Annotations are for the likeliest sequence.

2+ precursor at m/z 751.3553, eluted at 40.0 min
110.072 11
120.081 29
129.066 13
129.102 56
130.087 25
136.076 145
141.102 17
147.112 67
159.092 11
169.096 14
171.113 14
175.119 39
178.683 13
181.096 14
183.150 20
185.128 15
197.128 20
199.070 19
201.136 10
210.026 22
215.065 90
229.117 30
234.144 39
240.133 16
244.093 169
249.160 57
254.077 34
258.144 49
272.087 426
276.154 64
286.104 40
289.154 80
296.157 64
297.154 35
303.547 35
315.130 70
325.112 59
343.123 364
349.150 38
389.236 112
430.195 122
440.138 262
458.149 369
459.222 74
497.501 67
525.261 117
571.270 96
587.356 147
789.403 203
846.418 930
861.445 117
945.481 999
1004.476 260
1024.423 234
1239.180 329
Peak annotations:
ion	m/z
y_1 +K	147.112
y_2 +E	276.154
y_3 +I	389.236
y_7	789.403
y_8 +G	846.418
y_9 +V	945.481
b_2 +[+27.9949]-DA	215.065
b_3 +G	272.087
b_4 +A	343.123
b_5 +D	458.149
y_1-H2O	129.102
y_1-NH3	130.087
y_2-H2O	258.144
b_3-H2O	254.077
b_4-H2O	325.112
b_5-H2O	440.138
a_3	244.093
a_4	315.130
AG internal	129.066
DL internal	229.117
ID: [+27.9949]-DAGADVVGGDDLIEK 90%
Mods: formylation on the N-terminus | Chemical formula: C62H100N16O27 | Calculated monoisotopic mass: 1500.6944 Da | Matched intensity: 65% | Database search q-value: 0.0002 | Organism: Chlamydomonas reinhardtii | Neutral mass: 1500.696 Da | Order not fixed by the main ion series: D1-A2, G9-L12

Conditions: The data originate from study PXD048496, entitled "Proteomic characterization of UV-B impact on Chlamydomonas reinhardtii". Sample origin: Chlamydomonas reinhardtii. Sample conditions: material: cells, membrane-enriched pellet; treatment: UV-B; time: 16 h; medium: High Salt Medium. The proteins had been digested by trypsin. MS/MS acquired on Q Exactive HF.